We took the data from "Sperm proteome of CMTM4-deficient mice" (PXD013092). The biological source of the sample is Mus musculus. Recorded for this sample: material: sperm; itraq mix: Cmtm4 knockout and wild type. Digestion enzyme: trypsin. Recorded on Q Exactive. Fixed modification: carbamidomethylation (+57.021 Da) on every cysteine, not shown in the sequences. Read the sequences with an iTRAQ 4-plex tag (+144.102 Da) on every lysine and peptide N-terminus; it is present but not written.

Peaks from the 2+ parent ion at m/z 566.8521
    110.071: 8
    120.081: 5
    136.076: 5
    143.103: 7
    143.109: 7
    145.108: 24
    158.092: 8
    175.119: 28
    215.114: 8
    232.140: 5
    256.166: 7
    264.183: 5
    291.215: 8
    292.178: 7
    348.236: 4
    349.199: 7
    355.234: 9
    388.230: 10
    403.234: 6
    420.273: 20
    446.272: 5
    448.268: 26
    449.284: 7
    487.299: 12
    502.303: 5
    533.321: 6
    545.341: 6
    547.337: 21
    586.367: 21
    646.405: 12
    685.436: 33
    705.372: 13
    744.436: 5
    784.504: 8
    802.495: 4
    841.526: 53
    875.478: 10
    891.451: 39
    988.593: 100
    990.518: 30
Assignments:
m/z 175.12: y1 +R
m/z 232.14: y2 +G
m/z 388.23: y4 +GV
m/z 487.30: y5 +V
m/z 586.37: y6 +V
m/z 685.44: y7 +V
m/z 784.50: y8 +V
m/z 841.53: y9 +G
m/z 292.18: b1 +F
m/z 349.20: b2 +G
m/z 448.27: b3 +V
m/z 547.34: b4 +V
m/z 646.41: b5 +V
m/z 802.50: b7 +VG
m/z 158.09: y1-NH3
m/z 215.11: y2-NH3
m/z 264.18: a1
m/z 420.27: a3
m/z 256.17: internal GVV
m/z 355.23: internal GVVV
m/z 120.08: immonium F
m/z 145.11: intact tag
Leading candidate: FGVVVVGVGR
Confidence: 99%
Alternative assignments: n/a
Modified residues: only the fixed ones | Theoretical neutral mass: 1131.6886 Da | Mass error: +0.9 ppm | Backbone bonds with an ion: 9 of 9 | From protein: Biliverdin reductase A (Blvra, Q9CY64) | Measured neutral mass: 1131.690 Da | Residues the ladder does not order: none